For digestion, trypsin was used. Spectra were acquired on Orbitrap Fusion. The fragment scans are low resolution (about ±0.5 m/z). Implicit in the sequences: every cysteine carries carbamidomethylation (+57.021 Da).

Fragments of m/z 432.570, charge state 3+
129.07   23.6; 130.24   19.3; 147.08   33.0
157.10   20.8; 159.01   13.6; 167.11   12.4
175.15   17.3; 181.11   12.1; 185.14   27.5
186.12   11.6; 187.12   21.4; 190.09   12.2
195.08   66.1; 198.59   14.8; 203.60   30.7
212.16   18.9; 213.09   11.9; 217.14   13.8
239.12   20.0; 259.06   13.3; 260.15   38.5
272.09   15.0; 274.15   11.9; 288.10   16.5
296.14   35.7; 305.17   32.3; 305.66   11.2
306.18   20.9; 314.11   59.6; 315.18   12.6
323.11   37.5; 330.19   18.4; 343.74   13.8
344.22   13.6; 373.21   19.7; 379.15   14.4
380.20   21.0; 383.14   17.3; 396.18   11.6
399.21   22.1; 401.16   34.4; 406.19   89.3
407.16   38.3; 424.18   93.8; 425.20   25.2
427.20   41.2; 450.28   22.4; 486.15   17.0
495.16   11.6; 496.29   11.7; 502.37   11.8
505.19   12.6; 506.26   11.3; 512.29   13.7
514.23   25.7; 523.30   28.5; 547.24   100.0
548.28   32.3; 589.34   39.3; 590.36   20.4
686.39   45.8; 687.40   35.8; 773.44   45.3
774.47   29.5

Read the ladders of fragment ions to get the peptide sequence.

The 3+ precursor ion, m/z 432.570, has neutral mass 1294.688 Da.

y ladder from the C-terminus, baseline water + proton = 19.018:
y1 147.08: +128.06 = K/Q
y2 260.15: +113.07 = L/I
y3 373.21: +113.06 = L/I
y4 502.37: +129.16 = E
y5 589.34: +86.97 = S
y6 686.39: +97.05 = P
y7 773.44: +87.05 = S
Last y ion to whole peptide (MH+): 522.26 = a gap, left open

b ladder (N-terminus first), start = proton (1.007):
b2 195.08: +194.07 = perhaps G + H, or P + P (order unknown)
b3 323.11: +128.03 = K/Q
b4 424.18: +101.07 = T
b5 523.30: +99.12 = V

Result: {194.07}(K/Q)TVSPSELL(K/Q), incomplete where a mass is shown. L is written for L/I.

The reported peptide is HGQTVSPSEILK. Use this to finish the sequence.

The gap of 194.07 is HG, calculated 194.080.
The whole peptide comes to 1294.688 Da, against 1294.688 measured.

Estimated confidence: high, 99%
Ion assignments: 129.07 (y1-18); 147.08 (y1); 167.11 (a2); 187.12 (y3^2); 195.08 (b2); 260.15 (y2); 305.17 (b3-18); 305.66 (b6^2); 323.11 (b3); 343.74 (y6^2); 373.21 (y3); 396.18 (a4); 406.19 (b4-18); 424.18 (b4); 425.20 (b4 iso1); 502.37 (y4); 505.19 (b5-18); 523.30 (b5); 589.34 (y5); 590.36 (y5 iso1); 686.39 (y6); 773.44 (y7); 774.47 (y7 iso1)